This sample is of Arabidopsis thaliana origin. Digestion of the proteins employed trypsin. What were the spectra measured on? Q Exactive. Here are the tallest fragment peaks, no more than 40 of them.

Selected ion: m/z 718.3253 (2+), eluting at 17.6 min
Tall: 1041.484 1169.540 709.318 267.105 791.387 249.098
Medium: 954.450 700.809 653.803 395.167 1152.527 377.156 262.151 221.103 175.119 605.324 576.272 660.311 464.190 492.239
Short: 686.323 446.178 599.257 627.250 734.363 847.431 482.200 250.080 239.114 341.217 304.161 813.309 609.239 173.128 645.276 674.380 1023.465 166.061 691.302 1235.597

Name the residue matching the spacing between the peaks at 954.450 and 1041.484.
Delta = 87.034; match: serine (S) (residue mass 87.032).

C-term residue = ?
Residue: arginine (R).

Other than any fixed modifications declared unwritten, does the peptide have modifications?
No modifications to list.

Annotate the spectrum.
y1 +R = 175.12; y2 +S = 262.15; y4 +TE = 492.24; y5 +L = 605.32; y6 +E = 734.36; y7 +G = 791.39; y8 +Y = 954.45; y9 +S = 1041.48; y10 +Q = 1169.54; y11^2+ +H = 653.80; b2 +EH = 267.11; b3 +Q = 395.17; b4 +S = 482.20; y9-H2O = 1023.47; y10-H2O^2+ = 576.27; b2-H2O = 249.10; b3-H2O = 377.16; b4-H2O = 464.19; b5-H2O = 627.25; b7-H2O = 813.31; a2 = 239.11; prec-H2O^2+ = 709.32

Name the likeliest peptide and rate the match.
EHQSYGELTESR
Certainty: near certain